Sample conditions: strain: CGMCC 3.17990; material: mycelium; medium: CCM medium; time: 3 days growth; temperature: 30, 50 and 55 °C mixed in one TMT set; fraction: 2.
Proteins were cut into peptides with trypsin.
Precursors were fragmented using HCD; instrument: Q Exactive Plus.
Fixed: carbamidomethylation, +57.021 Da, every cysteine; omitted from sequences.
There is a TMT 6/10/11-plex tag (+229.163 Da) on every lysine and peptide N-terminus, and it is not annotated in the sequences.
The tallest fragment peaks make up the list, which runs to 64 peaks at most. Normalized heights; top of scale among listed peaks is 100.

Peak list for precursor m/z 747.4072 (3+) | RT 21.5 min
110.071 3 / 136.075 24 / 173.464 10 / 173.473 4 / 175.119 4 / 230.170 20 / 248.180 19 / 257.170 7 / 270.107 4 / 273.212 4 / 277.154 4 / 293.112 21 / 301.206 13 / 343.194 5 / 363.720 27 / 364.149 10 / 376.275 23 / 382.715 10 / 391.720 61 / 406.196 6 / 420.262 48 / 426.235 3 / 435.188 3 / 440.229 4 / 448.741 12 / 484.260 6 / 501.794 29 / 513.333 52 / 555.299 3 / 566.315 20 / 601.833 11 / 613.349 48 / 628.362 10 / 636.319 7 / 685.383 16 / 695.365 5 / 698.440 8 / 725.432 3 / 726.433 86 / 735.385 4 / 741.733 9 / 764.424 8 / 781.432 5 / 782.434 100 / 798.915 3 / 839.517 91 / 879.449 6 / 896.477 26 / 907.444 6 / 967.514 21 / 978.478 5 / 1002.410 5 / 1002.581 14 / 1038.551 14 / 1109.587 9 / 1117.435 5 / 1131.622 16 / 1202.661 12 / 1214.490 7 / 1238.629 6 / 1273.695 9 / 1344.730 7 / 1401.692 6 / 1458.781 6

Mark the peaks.
376.275: y1 +K, 513.333: y2 +H, 257.170: y2 2+, 628.362: y3 +D, 685.383: y4 +G, 343.194: y4 2+, 782.434: y5 +P, 391.720: y5 2+, 896.477: y6 +N, 448.741: y6 2+, 967.514: y7 +A, 484.260: y7 2+, 1038.551: y8 +A, 1109.587: y9 +A, 555.299: y9 2+, 1238.629: y10 +E, 1401.692: y11 +Y, 301.206: b1 +A, 613.349: b4 +PTN, 726.433: b5 +I, 839.517: b6 +I, 1002.581: b7 +Y, 1131.622: b8 +E, 1202.661: b9 +A, 1273.695: b10 +A, 1344.730: b11 +A, 1458.781: b12 +N, 764.424: y5-H2O, 382.715: y5-H2O 2+, 879.449: y6-NH3, 440.229: y6-NH3 2+, 273.212: a1, 698.440: a5, 741.733: prec-NH3 3+, 270.107: PGD internal, 277.154: IY internal, 293.112: YE internal, 364.149: YEA internal, 406.196: IYE internal, 426.235: PTNI internal, 435.188: YEAA internal, 110.071: imm H, 136.075: imm Y, 230.170: whole tag

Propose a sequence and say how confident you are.
APTNIIYEAAANPGDHK (99%)

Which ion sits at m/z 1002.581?
The m/z 1002.581 peak is b7, meaning the first 7 residues (APTNIIY), charge 1+.

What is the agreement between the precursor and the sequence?
The calculated value is m/z 747.4074, and the resulting error is -0.2 ppm.

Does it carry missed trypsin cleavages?
No missed cleavages.